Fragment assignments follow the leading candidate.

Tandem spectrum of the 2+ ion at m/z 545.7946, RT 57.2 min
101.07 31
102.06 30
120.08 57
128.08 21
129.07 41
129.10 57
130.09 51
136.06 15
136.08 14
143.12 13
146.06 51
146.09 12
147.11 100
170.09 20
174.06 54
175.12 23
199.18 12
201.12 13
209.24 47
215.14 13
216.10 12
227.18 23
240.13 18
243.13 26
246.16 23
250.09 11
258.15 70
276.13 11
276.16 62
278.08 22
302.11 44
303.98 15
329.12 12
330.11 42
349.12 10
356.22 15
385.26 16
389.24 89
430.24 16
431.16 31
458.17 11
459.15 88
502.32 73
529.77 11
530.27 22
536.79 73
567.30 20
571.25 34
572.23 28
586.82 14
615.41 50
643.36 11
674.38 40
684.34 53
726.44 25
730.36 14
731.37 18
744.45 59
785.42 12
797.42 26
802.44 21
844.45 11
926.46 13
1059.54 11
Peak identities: 101.07 a1 | 102.06 immonium E | 129.10 y1-H2O | 130.09 y1-NH3 | 147.11 y1 | 199.18 int LL-CO | 215.14 int EL-CO | 227.18 int LL | 243.13 int EL | 258.15 y2-H2O | 276.16 y2 | 329.12 b2-H2O | 330.11 b2-NH3 | 356.22 int ELL | 389.24 y3 | 458.17 b3-H2O | 459.15 b3-NH3 | 502.32 y4 | 536.79 parent-H2O 2+ | 571.25 b4-H2O | 572.23 b4-NH3 | 615.41 y5 | 684.34 b5-H2O | 726.44 y6-H2O | 744.45 y6 | 797.42 b6-H2O | 926.46 b7-H2O
Top candidate: QW(diox)ELLLEK (prob. 90%)
Chemical formula: C50H79N11O16
Mass error: +3.7 ppm
Intensity explained: 59%
Bond coverage: 6 of 7
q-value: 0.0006
Protein match: Spectrin alpha chain, non-erythrocytic 1 (Sptan1, P16546)
Taxon: Mus musculus
Residues the ladder does not order: Q1-W2

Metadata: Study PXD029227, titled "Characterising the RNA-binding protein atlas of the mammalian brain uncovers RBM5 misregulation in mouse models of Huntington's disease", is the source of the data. The material is from Mus musculus. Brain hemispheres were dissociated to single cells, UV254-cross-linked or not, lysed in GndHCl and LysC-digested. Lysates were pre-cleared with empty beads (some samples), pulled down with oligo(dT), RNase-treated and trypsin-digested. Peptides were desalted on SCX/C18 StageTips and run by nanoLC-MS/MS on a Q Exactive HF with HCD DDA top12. Protease used: trypsin. Peptides were fragmented with HCD.